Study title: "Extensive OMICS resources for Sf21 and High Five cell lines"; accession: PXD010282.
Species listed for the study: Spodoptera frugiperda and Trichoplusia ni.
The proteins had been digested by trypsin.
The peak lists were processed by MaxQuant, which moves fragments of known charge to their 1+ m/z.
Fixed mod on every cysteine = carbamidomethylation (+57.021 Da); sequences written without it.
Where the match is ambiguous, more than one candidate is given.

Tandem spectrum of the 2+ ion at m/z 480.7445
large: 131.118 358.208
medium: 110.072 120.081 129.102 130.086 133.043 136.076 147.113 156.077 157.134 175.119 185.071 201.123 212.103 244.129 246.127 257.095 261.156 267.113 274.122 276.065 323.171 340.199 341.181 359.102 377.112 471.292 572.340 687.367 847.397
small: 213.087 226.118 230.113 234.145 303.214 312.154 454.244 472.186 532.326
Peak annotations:
y1 +K 147.113
y2 +N 261.156
y3 +P 358.208
y4 +L 471.292
y5 +T 572.340
y6 +D 687.367
y7 +C 847.397
b2 +LC 274.122
y1-H2O 129.102
y1-NH3 130.086
y2-NH3 244.129
y3-H2O 340.199
y3-NH3 341.181
b4-H2O 472.186
a2 246.127
int. PN 212.103
int. CD 276.065
int. CDT-H2O 359.102
int. CDT 377.112
Imm-C(cam) 133.043
Assignment: LCDTLPNK, 0.99
Modified residues: only the fixed ones | Formula: C40H69N11O14S | Calculated mass: 959.4746 Da | Precursor error: -0.2 ppm | Cleavages seen: 7 of 7 | Precursor neutral mass: 959.474 Da | Order taken from the database: none